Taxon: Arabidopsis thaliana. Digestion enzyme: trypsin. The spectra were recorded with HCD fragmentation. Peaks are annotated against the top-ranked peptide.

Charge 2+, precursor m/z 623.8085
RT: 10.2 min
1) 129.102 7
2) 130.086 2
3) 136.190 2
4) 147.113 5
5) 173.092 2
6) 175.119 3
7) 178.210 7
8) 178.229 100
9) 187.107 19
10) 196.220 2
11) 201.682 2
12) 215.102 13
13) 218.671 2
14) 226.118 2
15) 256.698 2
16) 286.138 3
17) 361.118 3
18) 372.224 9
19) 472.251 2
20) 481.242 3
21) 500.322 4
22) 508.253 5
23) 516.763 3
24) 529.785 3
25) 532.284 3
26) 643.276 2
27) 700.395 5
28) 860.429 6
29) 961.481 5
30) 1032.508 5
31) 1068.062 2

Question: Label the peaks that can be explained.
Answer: 129.102 [y1-18], 130.086 [y1-17], 147.113 [y1], 187.107 [a2], 215.102 [b2], 286.138 [b3], 361.118 [int C(+57.02)AE], 372.224 [y3], 481.242 [y8^2], 500.322 [y4], 508.253 [y9-17^2], 516.763 [y9^2], 700.395 [y6], 860.429 [y7], 961.481 [y8], 1032.508 [y9]

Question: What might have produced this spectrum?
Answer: DVATC(+57.02)AEKPQK
Reliability: 99%

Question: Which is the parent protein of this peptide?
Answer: Paired amphipathic helix protein Sin3-like 2 (SNL2, Q9LFQ3), residues 821 to 831 (not unique: other genes encoding it, 3).